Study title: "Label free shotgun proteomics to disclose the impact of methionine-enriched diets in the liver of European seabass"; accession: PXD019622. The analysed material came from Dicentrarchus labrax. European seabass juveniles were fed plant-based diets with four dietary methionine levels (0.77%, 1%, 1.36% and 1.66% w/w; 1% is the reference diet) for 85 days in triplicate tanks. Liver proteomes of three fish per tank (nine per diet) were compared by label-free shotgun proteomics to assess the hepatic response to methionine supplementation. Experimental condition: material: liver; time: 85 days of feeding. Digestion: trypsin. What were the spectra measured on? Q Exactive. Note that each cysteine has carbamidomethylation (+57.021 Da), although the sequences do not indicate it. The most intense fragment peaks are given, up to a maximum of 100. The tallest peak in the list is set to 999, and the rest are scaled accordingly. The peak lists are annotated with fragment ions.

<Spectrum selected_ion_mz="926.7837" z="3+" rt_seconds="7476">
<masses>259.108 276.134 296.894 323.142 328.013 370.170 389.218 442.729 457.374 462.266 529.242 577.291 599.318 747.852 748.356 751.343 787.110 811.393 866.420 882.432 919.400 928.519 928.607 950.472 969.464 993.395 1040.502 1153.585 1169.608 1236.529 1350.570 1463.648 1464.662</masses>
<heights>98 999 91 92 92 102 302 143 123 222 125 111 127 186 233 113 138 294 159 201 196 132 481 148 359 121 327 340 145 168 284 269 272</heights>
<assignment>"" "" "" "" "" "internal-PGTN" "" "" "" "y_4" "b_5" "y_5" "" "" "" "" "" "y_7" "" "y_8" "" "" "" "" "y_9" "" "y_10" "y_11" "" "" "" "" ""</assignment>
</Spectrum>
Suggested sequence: WSPTGPGTNNPSANLMLASASFDSTVR [90%]
PTMs: none | Monoisotopic mass: 2777.3079 Da | Precursor error: +7.7 ppm | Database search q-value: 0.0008 | Neutral mass: 2777.329 Da | Residues whose order the peaks leave open: W1-G5, P6-M16, S21-F22, S24-R27